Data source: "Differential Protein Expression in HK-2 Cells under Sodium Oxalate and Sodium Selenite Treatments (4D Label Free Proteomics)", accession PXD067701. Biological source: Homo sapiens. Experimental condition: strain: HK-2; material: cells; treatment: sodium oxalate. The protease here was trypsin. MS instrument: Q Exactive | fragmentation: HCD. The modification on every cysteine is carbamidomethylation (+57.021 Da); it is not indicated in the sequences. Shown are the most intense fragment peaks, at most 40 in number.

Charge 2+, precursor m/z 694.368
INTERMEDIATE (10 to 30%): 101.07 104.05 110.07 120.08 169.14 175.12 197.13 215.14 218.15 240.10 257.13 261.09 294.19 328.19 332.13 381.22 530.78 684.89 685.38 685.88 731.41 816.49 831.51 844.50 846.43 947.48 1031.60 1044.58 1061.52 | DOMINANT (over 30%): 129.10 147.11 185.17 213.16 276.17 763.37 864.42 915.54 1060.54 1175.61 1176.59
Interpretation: VLDPVTGDLSDTR
Certainty: 99%
Not ruled out: none in contention
Mods: none; Calculated monoisotopic mass: 1386.6991 Da; Share of listed intensity explained: 35%; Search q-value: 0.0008; Taxon: Homo sapiens
Fragment annotation:
175.12 → y1+
185.17 → a2+
213.16 → b2+
276.17 → y2+
328.19 → b3+
530.78 → y10++
763.37 → y7+
864.42 → y8+
1060.54 → y10+